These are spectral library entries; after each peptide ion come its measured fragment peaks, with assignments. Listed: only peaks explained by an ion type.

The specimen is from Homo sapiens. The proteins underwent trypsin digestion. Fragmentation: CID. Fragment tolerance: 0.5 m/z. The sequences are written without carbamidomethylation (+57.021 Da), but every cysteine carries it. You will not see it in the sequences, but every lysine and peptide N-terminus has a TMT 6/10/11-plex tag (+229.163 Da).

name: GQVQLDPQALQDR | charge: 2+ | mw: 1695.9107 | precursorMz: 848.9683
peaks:
• 415.2 → 3 (b2)
• 486.3 → 2 (a3)
• 514.3 → 4 (b3)
• 642.4 → 5 (b4)
• 643.5 → 1 (b4 isotope)
• 755.5 → 5 (b5)
• 809.4 → 2 (y7-H2O)
• 810.4 → 4 (y7-NH3)
• 827.4 → 100 (y7)
• 828.4 → 26 (y7 isotope)
• 870.5 → 98 (b6)
• 871.5 → 21 (b6 isotope)
• 942.4 → 4 (y8)
Assignment confidence: 99%

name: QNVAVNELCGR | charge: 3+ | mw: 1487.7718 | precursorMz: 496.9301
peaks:
• 232.2 → 18 (y2)
• 371.3 → 84 (b5++)
• 374.6 → 45 (y6++)
• 392.0 → 86 (y3)
• 424.2 → 46 (y7++)
• 428.4 → 40 (b6++)
• 472.1 → 12 (b2)
• 492.6 → 12 (b7++)
• 505.2 → 100 (y4)
• 506.2 → 15 (y4 isotope)
• 549.2 → 41 (b8++)
• 571.3 → 59 (b3)
• 629.4 → 18 (b9++)
• 634.2 → 35 (y5)
• 635.2 → 16 (y5 isotope)
• 642.2 → 85 (b4)
• 643.4 → 39 (b4 isotope)
• 741.3 → 54 (b5)
• 742.3 → 31 (b5 isotope)
• 748.3 → 64 (y6)
• 749.2 → 37 (y6 isotope)
• 847.2 → 25 (y7)
Assignment confidence: 99%

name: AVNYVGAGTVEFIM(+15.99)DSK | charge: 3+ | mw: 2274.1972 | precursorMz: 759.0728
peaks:
• 363.3 → 13 (y4++)
• 376.2 → 65 (y1)
• 531.9 → 29 (b9++)
• 572.1 → 75 (b10-H2O++)
• 578.2 → 48 (y3)
• 581.3 → 35 (b10++)
• 607.2 → 13 (y8++)
• 645.7 → 23 (b11++)
• 707.4 → 37 (y4-H2O)
• 719.2 → 77 (b12++)
• 725.3 → 53 (y4)
• 741.4 → 100 (y12-H2O++)
• 750.3 → 45 (y12++)
• 775.9 → 66 (b13++)
• 849.4 → 50 (b14++)
• 904.6 → 22 (b7)
• 951.0 → 65 (b16++)
• 985.4 → 38 (y6)
• 1114.4 → 30 (y7)
• 1290.8 → 23 (b11)
Assignment confidence: 99%

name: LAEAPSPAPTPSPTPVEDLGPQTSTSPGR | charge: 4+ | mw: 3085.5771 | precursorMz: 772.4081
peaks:
• 329.3 → 27 (y3)
• 416.3 → 15 (y4)
• 466.0 → 34 (y9++)
• 494.2 → 18 (y10++)
• 517.2 → 12 (y5)
• 543.2 → 7 (b3)
• 550.8 → 8 (y11++)
• 604.2 → 13 (y6)
• 614.3 → 22 (b4)
• 705.2 → 15 (y7)
• 706.4 → 8 (y7 isotope)
• 722.3 → 8 (y14++)
• 798.4 → 53 (b6)
• 799.4 → 17 (b6 isotope)
• 822.6 → 16 (b15++)
• 930.4 → 35 (y9)
• 931.4 → 9 (y9 isotope)
• 936.5 → 7 (b17++)
• 962.5 → 30 (y19++)
• 966.6 → 79 (b8)
• 967.6 → 16 (b8 isotope)
• 987.5 → 29 (y10)
• 988.6 → 12 (y10 isotope)
• 1061.4 → 100 (y21++)
• 1070.2 → 17 (b20-H2O++)
• 1164.6 → 17 (b10)
• 1165.5 → 9 (b10 isotope)
Assignment confidence: 99%

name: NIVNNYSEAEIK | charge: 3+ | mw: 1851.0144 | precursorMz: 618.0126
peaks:
• 345.4 → 2 (y4++)
• 376.4 → 94 (y1)
• 377.4 → 15 (y1 isotope)
• 453.4 → 2 (y6++)
• 457.2 → 3 (b2)
• 474.5 → 50 (b6++)
• 489.3 → 52 (y2)
• 490.3 → 18 (y2 isotope)
• 517.8 → 6 (b7++)
• 556.3 → 7 (b3)
• 573.6 → 43 (b8-H2O++)
• 582.5 → 11 (b8++)
• 600.4 → 14 (y3-H2O)
• 670.4 → 3 (b4)
• 682.7 → 100 (b10++)
• 689.3 → 11 (y4)
• 690.3 → 5 (y4 isotope)
• 739.3 → 92 (b11++)
• 784.4 → 6 (b5)
• 785.4 → 4 (b5 isotope)
• 818.5 → 2 (y5)
• 819.4 → 1 (y5 isotope)
• 905.5 → 5 (y6)
• 906.4 → 2 (y6 isotope)
• 947.5 → 15 (b6)
• 948.5 → 11 (b6 isotope)
• 1034.5 → 3 (b7)
• 1035.5 → 3 (b7 isotope)
• 1163.5 → 4 (b8)
• 1164.6 → 5 (y8-H2O)
Assignment confidence: 99%